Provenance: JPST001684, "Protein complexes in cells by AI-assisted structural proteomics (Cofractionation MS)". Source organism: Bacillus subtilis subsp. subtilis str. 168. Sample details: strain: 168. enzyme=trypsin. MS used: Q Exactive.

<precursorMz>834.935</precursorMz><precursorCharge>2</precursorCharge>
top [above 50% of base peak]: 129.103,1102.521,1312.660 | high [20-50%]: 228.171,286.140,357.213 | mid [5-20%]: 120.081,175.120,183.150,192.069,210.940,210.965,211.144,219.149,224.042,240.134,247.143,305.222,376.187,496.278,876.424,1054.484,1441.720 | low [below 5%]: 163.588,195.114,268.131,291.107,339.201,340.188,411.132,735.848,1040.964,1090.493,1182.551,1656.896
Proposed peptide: VKEPLPEEYVYFR
Conf.: high, 90%
Modifications: none
Elemental formula: C80H117N17O22
Backbone bonds with an ion: 5 of 12
Protein: Alanine dehydrogenase (ald, Q08352)
Organism: Bacillus subtilis
Neutral mass: 1667.855 Da
Residues the ladder does not order: V1-K2, P4-L5, P6-E7, E8-F12
Fragment ions: 120.081 (F immonium); 175.120 (y1); 211.144 (b2-NH3); 228.171 (b2); 339.201 (b3-H2O); 340.188 (b3-NH3); 357.213 (b3); 876.424 (y6); 1102.521 (y8); 1312.660 (y10)